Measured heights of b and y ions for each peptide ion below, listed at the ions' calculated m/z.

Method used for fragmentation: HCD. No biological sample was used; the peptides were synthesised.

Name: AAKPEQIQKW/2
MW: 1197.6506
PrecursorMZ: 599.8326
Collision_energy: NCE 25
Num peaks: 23
143.081 40 b2
205.097 80 y1
271.176 110 b3
313.169 10 b6(2+)
333.192 220 y2
368.229 10 b4
369.711 20 b7(2+)
433.740 20 b8(2+)
461.251 60 y3
464.748 50 y7(2+)
497.272 40 b5
497.788 90 b9(2+)
528.795 390 y8(2+)
564.314 50 y9(2+)
574.335 30 y4
625.330 80 b6
702.393 40 y5
738.414 160 b7
831.436 20 y6
866.473 340 b8
928.489 999 y7
994.568 100 b9
1056.584 30 y8

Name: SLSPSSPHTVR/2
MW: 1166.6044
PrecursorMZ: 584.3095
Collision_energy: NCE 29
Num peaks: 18
175.119 40 y1
201.123 380 b2
274.187 10 y2
288.155 170 b3
305.177 30 y5(2+)
348.693 40 y6(2+)
375.235 30 y3
392.209 60 y7(2+)
440.735 999 y8(2+)
484.251 929 y9(2+)
512.294 20 y4
540.793 20 y10(2+)
609.347 260 y5
696.379 140 y6
783.411 160 y7
793.384 20 b8
880.464 629 y8
967.496 340 y9

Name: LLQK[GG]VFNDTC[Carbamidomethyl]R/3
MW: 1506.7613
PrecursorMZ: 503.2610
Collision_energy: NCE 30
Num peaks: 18
175.119 90 y1
227.175 390 b2
299.190 40 b4(2+)
335.150 140 y2
355.234 110 b3
406.671 40 y6(2+)
436.197 519 y3
551.224 589 y4
577.275 190 y8(2+)
597.372 120 b4
641.304 110 y9(2+)
665.267 999 y5
696.440 140 b5
697.846 120 y10(2+)
812.336 939 y6
843.509 30 b6
911.404 460 y7
1153.542 60 y8

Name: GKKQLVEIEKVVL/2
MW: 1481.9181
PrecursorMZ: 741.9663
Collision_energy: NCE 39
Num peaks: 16
132.102 150 y1
186.124 999 b2
231.170 450 y2
314.219 350 b3
392.240 50 b7(2+)
442.277 699 b4
448.782 50 b8(2+)
458.334 175 y4
555.361 575 b5
577.351 100 b10(2+)
626.885 100 b11(2+)
654.430 599 b6
783.472 524 b7
896.556 375 b8
1025.599 500 b9
1153.694 100 b10

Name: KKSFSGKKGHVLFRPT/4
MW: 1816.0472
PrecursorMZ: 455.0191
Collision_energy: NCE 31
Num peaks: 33
120.066 80 y1
129.102 729 b2(2+)
217.118 110 y2
257.197 40 b2
317.190 50 y5(2+)
362.545 70 b10(3+)
366.724 40 y6(2+)
373.219 70 y3
382.227 30 b7(2+)
394.908 40 y10(3+)
395.568 220 b11(3+)
413.916 20 y11(3+)
433.263 80 b12(3+)
435.253 150 y7(2+)
442.926 40 y12(3+)
463.764 40 y8(2+)
491.949 40 y13(3+)
520.288 939 y4
520.960 330 y14(3+)
527.811 170 y9(2+)
534.319 50 b14(3+)
543.314 250 b10(2+)
563.658 619 y15(3+)
591.859 60 y10(2+)
592.849 100 b11(2+)
620.370 110 y11(2+)
633.372 999 y5
663.886 250 y12(2+)
732.440 170 y6
737.420 100 y13(2+)
780.936 170 y14(2+)
926.521 50 y8
1054.616 20 y9

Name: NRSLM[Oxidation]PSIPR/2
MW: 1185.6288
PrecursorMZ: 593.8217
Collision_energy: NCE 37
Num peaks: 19
175.119 528 y1
271.151 314 b2
272.172 517 y2
285.174 45 y5(2+)
309.655 56 b5(2+)
358.183 90 b3
385.256 90 y3
401.697 45 b7(2+)
458.239 45 b8(2+)
471.267 112 b4
472.288 79 y4
536.800 22 y9(2+)
569.341 999 y5
618.303 191 b5
716.376 67 y6
802.388 56 b7
829.460 34 y7
915.472 112 b8
916.492 135 y8

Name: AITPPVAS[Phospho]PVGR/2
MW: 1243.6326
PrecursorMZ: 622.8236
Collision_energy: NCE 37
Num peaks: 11
175.119 300 y1
185.128 589 b2
232.140 150 y2
286.176 450 b3
383.229 130 b4
428.262 839 y4
480.239 999 y9(2+)
595.260 60 y5
666.297 200 y6
862.418 400 y8
959.471 140 y9

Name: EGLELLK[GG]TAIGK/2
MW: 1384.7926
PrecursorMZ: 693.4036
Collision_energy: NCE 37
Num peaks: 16
147.113 150 y1
187.071 549 b2
204.134 999 y2
300.155 410 b3
317.218 340 y3
388.255 340 y4
422.766 50 y7(2+)
429.198 190 b4
479.308 30 y8(2+)
489.303 559 y5
542.282 70 b5
655.366 20 b6
731.441 400 y6
844.525 340 y7
957.609 230 y8
1086.652 120 y9

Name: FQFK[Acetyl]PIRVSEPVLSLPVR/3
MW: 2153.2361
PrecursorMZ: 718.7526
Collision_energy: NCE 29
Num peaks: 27
175.119 30 y1
276.134 380 b2
371.240 70 y3
423.203 50 b3
440.784 110 y8(2+)
480.277 10 b7(2+)
484.324 30 y4
529.811 20 b8(2+)
571.356 160 y5
573.327 10 b9(2+)
593.308 50 b4
637.848 20 b10(2+)
676.406 50 y12(2+)
684.440 220 y6
732.948 10 y13(2+)
735.909 10 b12(2+)
781.475 669 y14(2+)
783.509 60 y7
866.528 260 y15(2+)
880.561 230 y8
940.062 999 y16(2+)
1004.091 40 y17(2+)
1009.604 40 y9
1096.636 40 y10
1145.647 10 b9
1195.704 30 y11
1274.689 90 b10

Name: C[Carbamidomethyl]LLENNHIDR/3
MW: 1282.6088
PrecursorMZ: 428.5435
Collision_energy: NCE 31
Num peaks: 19
175.119 929 y1
270.648 340 y4(2+)
274.122 380 b2
290.146 500 y2
327.670 110 y5(2+)
384.691 470 y6(2+)
387.206 260 b3
403.230 849 y3
441.200 160 b7(2+)
449.212 559 y7(2+)
497.742 210 b8(2+)
505.754 999 y8(2+)
540.289 639 y4
562.296 110 y9(2+)
654.332 330 y5
768.375 869 y6
881.393 50 b7
897.417 599 y7
1010.501 40 y8

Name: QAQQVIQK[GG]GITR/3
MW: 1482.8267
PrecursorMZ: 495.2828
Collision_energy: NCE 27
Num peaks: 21
175.119 90 y1
200.103 110 b2
276.167 210 y2
328.162 130 b3
344.709 470 y5(2+)
389.251 110 y3
408.738 340 y6(2+)
446.272 999 y4
456.220 80 b4
465.280 490 y7(2+)
514.814 170 y8(2+)
555.289 180 b5
578.844 100 y9(2+)
642.873 60 y10(2+)
668.373 80 b6
678.391 80 y11(2+)
688.410 689 y5
796.431 40 b7
816.469 559 y6
929.553 200 y7
1028.621 40 y8

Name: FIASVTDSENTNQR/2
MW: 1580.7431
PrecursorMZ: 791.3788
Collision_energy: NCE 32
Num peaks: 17
175.119 80 y1
261.160 709 b2
303.178 60 y2
332.197 220 b3
417.220 80 y3
419.229 100 b4
518.268 80 y4
532.734 30 y9(2+)
582.268 10 y10(2+)
632.311 190 y5
761.354 110 y6
848.386 460 y7
963.413 340 y8
1064.460 999 y9
1163.529 240 y10
1250.561 330 y11
1321.598 529 y12

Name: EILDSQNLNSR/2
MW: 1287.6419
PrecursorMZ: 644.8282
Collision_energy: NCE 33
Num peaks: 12
175.119 160 y1
243.134 345 b2
262.151 111 y2
356.218 12 b3
376.194 210 y3
471.245 25 b4
489.278 160 y4
603.321 370 y5
731.379 234 y6
818.411 752 y7
933.438 999 y8
1046.522 715 y9

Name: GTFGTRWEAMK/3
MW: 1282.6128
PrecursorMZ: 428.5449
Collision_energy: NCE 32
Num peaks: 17
147.113 889 y1
159.076 340 b2
278.153 290 y2
306.145 10 b3
310.661 10 b6(2+)
349.190 180 y3
410.710 90 y6(2+)
461.234 130 y7(2+)
464.214 10 b5
478.233 40 y4
489.745 999 y8(2+)
563.279 759 y9(2+)
620.315 30 b6
664.312 40 y5
820.413 130 y6
921.461 20 y7
978.483 60 y8